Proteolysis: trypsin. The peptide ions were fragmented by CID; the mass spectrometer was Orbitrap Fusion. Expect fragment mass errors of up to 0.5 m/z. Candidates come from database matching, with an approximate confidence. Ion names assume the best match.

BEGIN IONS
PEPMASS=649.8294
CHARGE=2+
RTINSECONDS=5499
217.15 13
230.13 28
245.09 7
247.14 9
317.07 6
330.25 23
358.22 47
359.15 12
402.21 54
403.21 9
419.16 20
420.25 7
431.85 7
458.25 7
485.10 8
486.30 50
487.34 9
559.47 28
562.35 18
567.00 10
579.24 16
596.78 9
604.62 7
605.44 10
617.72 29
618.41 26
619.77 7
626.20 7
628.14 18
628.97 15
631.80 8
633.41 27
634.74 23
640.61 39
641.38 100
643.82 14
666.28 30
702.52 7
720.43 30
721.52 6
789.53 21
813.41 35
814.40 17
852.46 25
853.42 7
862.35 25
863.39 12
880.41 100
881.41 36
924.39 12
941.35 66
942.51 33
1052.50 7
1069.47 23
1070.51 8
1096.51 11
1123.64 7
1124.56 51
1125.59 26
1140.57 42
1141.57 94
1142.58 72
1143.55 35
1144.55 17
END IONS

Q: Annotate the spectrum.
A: y3 (419.16) | y4 (579.24) | y5 (666.28) | y6 (813.41) | y7 (941.35) | b1 (358.22) | b2 (486.30) | b3 (633.41) | b4 (720.43) | b5 (880.41) | b7 (1124.56) | y3-NH3 (402.21) | y7-NH3 (924.39) | b4-H2O (702.52) | b5-H2O (862.35) | a1 (330.25) | a2 (458.25) | a3 (605.44) | a5 (852.46) | precursor-H2O++ (640.61) | b1 iso1 (359.15) | y3-NH3 iso1 (403.21) | y3 iso1 (420.25) | b2 iso1 (487.34) | b4 iso1 (721.52) | y6 iso1 (814.40) | b5 iso1 (881.41) | y7 iso1 (942.51) | b7 iso1 (1125.59)

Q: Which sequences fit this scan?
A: [+229.1629]-QQFSC[+57.0215]PFR
Conf.: firm, 99%

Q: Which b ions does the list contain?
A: b1, b2, b3, b4, b5 and b7.

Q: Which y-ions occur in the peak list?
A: y3, y4, y5, y6 and y7.

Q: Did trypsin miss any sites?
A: None.